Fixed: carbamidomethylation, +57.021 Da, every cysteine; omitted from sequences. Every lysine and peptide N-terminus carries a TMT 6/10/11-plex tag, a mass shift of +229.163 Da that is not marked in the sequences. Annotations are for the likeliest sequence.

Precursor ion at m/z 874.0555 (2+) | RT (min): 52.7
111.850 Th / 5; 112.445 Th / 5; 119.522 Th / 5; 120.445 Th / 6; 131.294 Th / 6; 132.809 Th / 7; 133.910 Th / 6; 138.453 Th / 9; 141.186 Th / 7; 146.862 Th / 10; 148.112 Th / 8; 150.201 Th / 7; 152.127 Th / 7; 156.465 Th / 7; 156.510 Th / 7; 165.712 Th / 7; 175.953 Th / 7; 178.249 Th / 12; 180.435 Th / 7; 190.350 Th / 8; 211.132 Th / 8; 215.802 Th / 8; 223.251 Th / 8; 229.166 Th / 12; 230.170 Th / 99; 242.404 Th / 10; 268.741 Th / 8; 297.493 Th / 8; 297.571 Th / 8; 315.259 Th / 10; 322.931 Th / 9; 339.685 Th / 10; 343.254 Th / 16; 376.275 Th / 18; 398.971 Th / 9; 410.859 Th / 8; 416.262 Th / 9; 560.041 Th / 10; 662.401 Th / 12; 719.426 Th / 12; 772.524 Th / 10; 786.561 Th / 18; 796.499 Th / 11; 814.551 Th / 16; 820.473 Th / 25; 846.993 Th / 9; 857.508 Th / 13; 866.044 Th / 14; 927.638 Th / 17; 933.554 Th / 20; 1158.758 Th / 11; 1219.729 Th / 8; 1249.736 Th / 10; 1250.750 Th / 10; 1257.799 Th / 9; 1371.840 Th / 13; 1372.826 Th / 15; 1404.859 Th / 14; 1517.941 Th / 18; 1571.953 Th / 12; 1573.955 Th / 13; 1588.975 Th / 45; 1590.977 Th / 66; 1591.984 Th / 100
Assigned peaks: {"tag ion": 230.170, "y6": 820.473, "y7": 933.554, "a4": 786.561, "y1": 376.275, "b5": 927.638, "b4": 814.551, "b1": 343.254, "b10 isotope": 1372.826, "y10": 1404.859, "b10": 1371.840, "y5": 719.426, "y4": 662.401, "a1": 315.259, "b9": 1257.799}
First choice: LGGKLTGTANK - 99%
Mods: only the fixed ones
Elemental formula: C69[13C]12H142N17[15N]3O21
Matched intensity: 34%
Bonds covered: 7 of 10
Order taken from the database: G2-K4, T8-A9

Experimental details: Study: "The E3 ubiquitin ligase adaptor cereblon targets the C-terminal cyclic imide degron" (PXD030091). Species listed for the study: Homo sapiens and Bos taurus. The sample: strain: MM.1S; material: cells. Proteins were cut into peptides with trypsin. The fragmentation method was HCD, and the measurements were made on Orbitrap Fusion Lumos.